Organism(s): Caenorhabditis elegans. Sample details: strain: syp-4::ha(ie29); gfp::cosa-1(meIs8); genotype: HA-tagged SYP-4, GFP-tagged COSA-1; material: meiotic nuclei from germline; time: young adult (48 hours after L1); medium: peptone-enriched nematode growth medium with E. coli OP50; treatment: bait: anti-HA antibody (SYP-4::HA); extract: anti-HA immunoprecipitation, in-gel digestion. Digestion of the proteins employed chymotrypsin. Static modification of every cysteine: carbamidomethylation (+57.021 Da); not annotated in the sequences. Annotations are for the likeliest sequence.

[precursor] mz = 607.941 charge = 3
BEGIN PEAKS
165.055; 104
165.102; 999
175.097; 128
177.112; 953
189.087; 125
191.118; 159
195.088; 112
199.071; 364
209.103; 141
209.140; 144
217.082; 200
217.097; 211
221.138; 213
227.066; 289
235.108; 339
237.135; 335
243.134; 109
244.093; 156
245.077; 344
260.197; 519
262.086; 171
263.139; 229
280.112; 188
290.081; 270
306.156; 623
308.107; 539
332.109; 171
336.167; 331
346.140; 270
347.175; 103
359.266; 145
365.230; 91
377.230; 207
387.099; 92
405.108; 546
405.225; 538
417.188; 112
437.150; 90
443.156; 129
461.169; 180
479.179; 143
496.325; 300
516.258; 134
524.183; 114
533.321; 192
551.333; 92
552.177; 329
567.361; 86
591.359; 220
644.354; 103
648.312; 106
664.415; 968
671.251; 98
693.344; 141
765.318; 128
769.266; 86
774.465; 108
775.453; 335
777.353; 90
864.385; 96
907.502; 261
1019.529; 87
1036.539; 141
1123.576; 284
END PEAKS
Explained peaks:
m/z 260.20: y2 +KL
m/z 359.27: y3 +V
m/z 496.33: y4 +H
m/z 567.36: y5 +A
m/z 664.42: y6 +P
m/z 907.50: y8 +DQ
m/z 1036.54: y9 +E
m/z 1123.58: y10 +S
m/z 693.34: y12++ +DF
m/z 308.11: b2 +FC
m/z 437.15: b3 +E
m/z 552.18: b4 +D
m/z 775.45: y7-NH3
m/z 280.11: a2
m/z 524.18: a4
m/z 306.16: internal PAH
m/z 332.11: internal SED
m/z 365.23: internal HVK
m/z 387.10: internal CED-H2O
m/z 405.11: internal CED
m/z 405.23: internal PAHV
m/z 479.18: internal EDFS
m/z 533.32: internal PAHVK
Proposed peptide: FCEDFSEDQPAHVKL, secure
Modified residues: only the fixed ones
Chemical formula: C80H116N20O27S
Monoisotopic mass: 1820.8039 Da
Share of listed intensity explained: 44%
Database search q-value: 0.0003
Source protein: Nuclear Pore complex Protein (npp-9, Q86G90)
Species: Caenorhabditis elegans
Observed mass: 1820.801 Da
Residues the ladder does not order: F1-C2, D8-Q9, K14-L15